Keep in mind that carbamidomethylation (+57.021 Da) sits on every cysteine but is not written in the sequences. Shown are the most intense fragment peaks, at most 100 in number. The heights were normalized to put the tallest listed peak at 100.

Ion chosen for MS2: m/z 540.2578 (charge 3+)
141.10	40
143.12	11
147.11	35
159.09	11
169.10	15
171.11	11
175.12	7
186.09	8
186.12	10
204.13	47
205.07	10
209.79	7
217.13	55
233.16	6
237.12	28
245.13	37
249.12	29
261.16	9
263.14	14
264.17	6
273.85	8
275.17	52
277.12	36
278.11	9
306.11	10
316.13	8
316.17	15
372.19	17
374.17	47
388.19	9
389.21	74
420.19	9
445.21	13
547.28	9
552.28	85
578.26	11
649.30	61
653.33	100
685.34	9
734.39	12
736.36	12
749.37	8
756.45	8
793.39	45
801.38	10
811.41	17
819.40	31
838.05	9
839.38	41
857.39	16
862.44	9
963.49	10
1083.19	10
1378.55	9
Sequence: APFEFGLGM(ox)TYNAGK
Confidence in the match: confident, 99%
Calculated monoisotopic mass: 1617.7497 Da
Precursor error: +1.1 ppm
Backbone bonds with an ion: 12 of 14
Observed mass: 1617.752 Da
Ions assigned: 147.11 y1+, 204.13 y2+, 275.17 y3+, 389.21 y4+, 552.28 y5+, 653.33 y6+, 857.39 y8+, 169.10 b2+, 316.17 b3+, 445.21 b4+, 649.30 b6+, 819.40 b8+, 186.12 y2-H2O+, 372.19 y4-NH3+, 736.36 y7-CH4SO+, 793.39 y8-CH4SO+, 839.38 y8-H2O+, 420.19 y8-H2O++, 963.49 y10-CH4SO+, 141.10 a2+, 143.12 int GL-CO, 171.11 int GL, 205.07 int GM(ox), 217.13 int PF-CO, 245.13 int PF, 249.12 int FE-CO, 277.12 int FE, 278.11 int YN, 306.11 int GM(ox)T, 374.17 int PFE, 578.26 int PFEFG

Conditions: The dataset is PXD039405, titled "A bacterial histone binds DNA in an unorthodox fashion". The sample: organism: Bdellovibrio bacteriovorus; material: cells; extract: whole cell extract; method: Q Exactive, HCD, 120 min gradient. Cleavage enzyme: trypsin. The spectra were recorded with HCD fragmentation.